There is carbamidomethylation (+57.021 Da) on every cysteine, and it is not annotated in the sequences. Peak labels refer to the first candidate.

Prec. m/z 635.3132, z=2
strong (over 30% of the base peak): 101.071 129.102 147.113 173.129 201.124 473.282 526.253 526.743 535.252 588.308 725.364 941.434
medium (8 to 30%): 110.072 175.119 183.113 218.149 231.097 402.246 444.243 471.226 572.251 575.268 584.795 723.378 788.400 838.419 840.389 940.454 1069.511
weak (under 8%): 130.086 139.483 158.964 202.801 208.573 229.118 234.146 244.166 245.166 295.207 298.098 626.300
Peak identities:
175.119 y1 +R
402.246 y3 +VQ
473.282 y4 +A
588.308 y5 +N[Deamidated]
725.364 y6 +H
840.389 y7 +D
941.434 y8 +T
471.226 y8++
1069.511 y9 +Q
535.252 y9++
584.795 y10++ +V
201.124 b2 +TV
526.253 y9-H2O++
526.743 y9-NH3++
183.113 b2-H2O
173.129 a2
626.300 precursor-H2O++
101.071 imm. Q
110.072 imm. H
Top hit: TVQTDHN[Deamidated]AVQR (high)
Modifications: deamidation on N7
Elemental formula: C51H84N18O20
Calculated monoisotopic mass: 1268.6109 Da
Backbone bonds with an ion: 9 of 10
From protein: AP-1 complex subunit gamma-1 (AP1G1, O43747)
Organism: Homo sapiens
Measured neutral mass: 1268.612 Da
Order not shown by the fragments: V9-Q10

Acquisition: The sample was obtained from Homo sapiens. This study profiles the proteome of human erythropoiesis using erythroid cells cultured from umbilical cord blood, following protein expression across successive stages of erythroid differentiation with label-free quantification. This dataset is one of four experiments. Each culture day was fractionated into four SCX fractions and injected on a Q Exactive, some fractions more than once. Conditions of this sample: material: erythroid cells differentiated from umbilical cord blood; fraction: SCX fraction 2; method: label-free, Q Exactive. The proteins were cleaved with trypsin. Fragmentation: HCD.